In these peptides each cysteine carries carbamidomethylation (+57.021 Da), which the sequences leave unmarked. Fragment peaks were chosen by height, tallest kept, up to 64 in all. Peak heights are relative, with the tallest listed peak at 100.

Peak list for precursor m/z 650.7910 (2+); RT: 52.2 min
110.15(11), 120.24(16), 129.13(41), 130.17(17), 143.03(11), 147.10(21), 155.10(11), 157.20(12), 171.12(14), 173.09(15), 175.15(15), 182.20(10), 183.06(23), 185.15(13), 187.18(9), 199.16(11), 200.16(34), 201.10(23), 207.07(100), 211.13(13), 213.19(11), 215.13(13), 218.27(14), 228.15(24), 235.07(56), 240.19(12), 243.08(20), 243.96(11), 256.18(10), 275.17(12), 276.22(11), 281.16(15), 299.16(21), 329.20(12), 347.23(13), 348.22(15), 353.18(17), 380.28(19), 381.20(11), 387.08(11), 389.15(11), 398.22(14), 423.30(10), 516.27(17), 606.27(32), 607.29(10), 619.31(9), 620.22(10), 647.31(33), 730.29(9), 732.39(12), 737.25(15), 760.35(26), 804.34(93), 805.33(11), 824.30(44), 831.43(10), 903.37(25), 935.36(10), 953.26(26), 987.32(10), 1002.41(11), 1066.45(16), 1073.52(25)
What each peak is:
147.10	y1 +K
218.27	y2 +A
347.23	y3 +Q(+0.98)
606.27	y6 +GSD
737.25	y7 +M
824.30	y8 +S
953.26	y9 +E
1066.45	y10 +L
235.07	b2 +SF
348.22	b3 +L
129.13	y1-H2O
200.16	y2-H2O
329.20	y3-H2O
935.36	y9-H2O
207.07	a2
Leading candidate: SFLESMGSDQ(+0.98)AK
Conf.: high
PTMs: deamidation on Q10 | Error: +1.7 ppm | Bond coverage: 8 of 11 | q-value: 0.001 | Stretches of unproven order: S1-F2, G7-D9

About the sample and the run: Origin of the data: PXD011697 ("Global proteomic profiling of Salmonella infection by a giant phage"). This one is from Salmonella phage SPN3US. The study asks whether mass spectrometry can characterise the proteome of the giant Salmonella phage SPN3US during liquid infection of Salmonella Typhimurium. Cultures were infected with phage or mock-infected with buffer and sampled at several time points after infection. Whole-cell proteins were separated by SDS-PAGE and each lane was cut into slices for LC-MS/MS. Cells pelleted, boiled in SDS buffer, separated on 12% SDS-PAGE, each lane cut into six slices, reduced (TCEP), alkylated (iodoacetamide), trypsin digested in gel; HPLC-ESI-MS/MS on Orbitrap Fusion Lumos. Conditions of this sample: material: cells; medium: M9CA medium with glucose. Digest: trypsin. Data were collected on Orbitrap Fusion Lumos. The fragment scans are low resolution (about ±0.5 m/z).